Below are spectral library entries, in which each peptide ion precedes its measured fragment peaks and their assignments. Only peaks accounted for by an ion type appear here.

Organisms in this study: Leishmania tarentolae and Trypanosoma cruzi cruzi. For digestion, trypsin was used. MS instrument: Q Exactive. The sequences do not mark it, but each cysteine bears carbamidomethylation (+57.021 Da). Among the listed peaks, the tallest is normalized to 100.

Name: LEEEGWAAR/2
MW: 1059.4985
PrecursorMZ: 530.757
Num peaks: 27
84.045 4 imm. E-H2O
86.097 100 imm. L/I
102.055 13 imm. E
159.092 5 imm. W
175.119 10 y1
215.139 49 a2
216.114 1 internal GW-CO
229.129 1 y2-NH3
230.129 1 internal WA-CO
231.098 3 internal EE-CO
241.082 5 internal EE-H2O
243.134 33 b2
244.108 2 internal GW
246.156 6 y2
258.123 2 internal WA
259.094 4 internal EE
300.167 1 y3-NH3
317.193 12 y3
372.178 4 b3
503.273 5 y4
560.295 22 y5
671.322 2 y6-H2O
689.339 16 y6
800.367 5 y7-H2O
818.380 35 y7
929.414 3 y8-H2O
947.424 11 y8
Confidence: 99%

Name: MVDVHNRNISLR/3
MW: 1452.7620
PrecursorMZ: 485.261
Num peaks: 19
104.053 27 imm. M
110.071 7 imm. H
175.119 24 y1
203.121 55 a2
215.103 5 internal VD
231.116 7 b2
271.181 9 y2-NH3
346.142 7 b3
436.753 6 y7++
496.773 11 y8-NH3++
505.283 20 y8++
546.304 6 y9-NH3++
554.821 57 y9++
602.358 6 y5
603.818 14 y10-NH3++
612.334 100 y10++
653.354 6 y11-NH3++
661.868 63 y11++
855.483 6 y7-NH3
Confidence: 99%